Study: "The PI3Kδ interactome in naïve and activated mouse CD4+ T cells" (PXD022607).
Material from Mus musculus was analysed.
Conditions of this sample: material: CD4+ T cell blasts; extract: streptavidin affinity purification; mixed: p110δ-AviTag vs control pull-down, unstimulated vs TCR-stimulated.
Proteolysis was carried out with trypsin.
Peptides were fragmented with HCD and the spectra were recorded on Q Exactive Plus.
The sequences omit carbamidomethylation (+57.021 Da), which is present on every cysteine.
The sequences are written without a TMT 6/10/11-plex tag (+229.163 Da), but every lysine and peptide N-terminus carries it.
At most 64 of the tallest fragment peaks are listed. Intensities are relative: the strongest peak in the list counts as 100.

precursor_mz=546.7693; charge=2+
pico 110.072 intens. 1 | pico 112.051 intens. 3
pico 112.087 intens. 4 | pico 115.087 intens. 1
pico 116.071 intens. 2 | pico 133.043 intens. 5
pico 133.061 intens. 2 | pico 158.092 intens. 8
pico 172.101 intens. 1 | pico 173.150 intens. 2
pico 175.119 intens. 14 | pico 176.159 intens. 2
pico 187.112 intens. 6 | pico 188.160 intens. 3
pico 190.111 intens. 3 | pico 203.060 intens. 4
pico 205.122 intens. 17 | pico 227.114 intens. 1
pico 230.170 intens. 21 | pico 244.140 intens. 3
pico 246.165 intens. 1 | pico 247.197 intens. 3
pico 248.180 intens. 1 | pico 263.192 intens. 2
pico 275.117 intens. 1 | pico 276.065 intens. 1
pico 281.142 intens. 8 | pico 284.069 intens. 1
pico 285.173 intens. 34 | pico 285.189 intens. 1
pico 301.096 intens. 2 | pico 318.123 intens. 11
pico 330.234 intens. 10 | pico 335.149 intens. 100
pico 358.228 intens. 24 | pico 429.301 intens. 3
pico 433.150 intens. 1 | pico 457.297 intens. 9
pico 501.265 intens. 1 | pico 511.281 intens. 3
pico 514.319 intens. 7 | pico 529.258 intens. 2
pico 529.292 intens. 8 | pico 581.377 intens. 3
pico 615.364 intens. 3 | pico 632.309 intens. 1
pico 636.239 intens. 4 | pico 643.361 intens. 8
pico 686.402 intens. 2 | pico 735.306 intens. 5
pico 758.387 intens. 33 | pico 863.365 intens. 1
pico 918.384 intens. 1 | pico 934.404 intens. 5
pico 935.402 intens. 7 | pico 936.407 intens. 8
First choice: QVGEDCR
ID confidence: firm
Modifications: only the fixed ones | Chemical formula: C40[13C]4H74N13[15N]O16S | Theoretical neutral mass: 1091.5232 Da | Precursor error: +0.7 ppm | Matched intensity: 64% | Bond coverage: 6 of 6 | From protein: Septin-6 (Septin6, Q9R1T4) | Position in protein: 9-15 | Precursor neutral mass: 1091.524 Da | Residues the ladder does not order: none
Fragment assignments: immonium R-NH3 = 112.09 | immonium C(cam) = 133.04 | y1-NH3 = 158.09 | y1 = 175.12 | cleaved tag = 230.17 | internal DC = 276.07 | y2-NH3 = 318.12 | a1 = 330.23 | y2 = 335.15 | b1 = 358.23 | a2 = 429.30 | y3-NH3 = 433.15 | b2 = 457.30 | b3 = 514.32 | a4 = 615.36 | y5 = 636.24 | b4 = 643.36 | y6 = 735.31 | b5 = 758.39